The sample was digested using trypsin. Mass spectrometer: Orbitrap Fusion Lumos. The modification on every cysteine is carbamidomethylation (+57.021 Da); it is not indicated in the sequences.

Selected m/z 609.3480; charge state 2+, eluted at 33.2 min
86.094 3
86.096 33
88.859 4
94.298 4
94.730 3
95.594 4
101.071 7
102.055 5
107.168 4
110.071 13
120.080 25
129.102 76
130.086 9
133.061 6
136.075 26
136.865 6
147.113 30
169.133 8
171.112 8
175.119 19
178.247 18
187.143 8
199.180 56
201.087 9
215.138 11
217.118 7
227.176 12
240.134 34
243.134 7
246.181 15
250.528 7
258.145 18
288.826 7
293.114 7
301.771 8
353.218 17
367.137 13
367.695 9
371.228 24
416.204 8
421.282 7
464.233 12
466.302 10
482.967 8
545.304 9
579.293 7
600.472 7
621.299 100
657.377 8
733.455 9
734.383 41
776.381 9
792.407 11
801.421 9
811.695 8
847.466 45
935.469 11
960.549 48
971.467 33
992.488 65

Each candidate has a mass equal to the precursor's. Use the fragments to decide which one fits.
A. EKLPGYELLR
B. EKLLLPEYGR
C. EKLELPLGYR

(B)
Matching b and y ions: 5 for A, 8 for B and 5 for C.

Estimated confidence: 0.99
Identified fragments: y(1) = 175.119, y(5) = 621.299, y(6) = 734.383, y(6)++ = 367.695, y(7) = 847.466, y(8) = 960.549, b(2) = 258.145, b(3) = 371.228, b(2)-H2O = 240.134, b(3)-H2O = 353.218, b(4)-H2O = 466.302, a(1) = 102.055, internal-LL-CO = 199.180, internal-LL = 227.176, internal-EY = 293.114, immonium L/I = 86.096, immonium Y = 136.075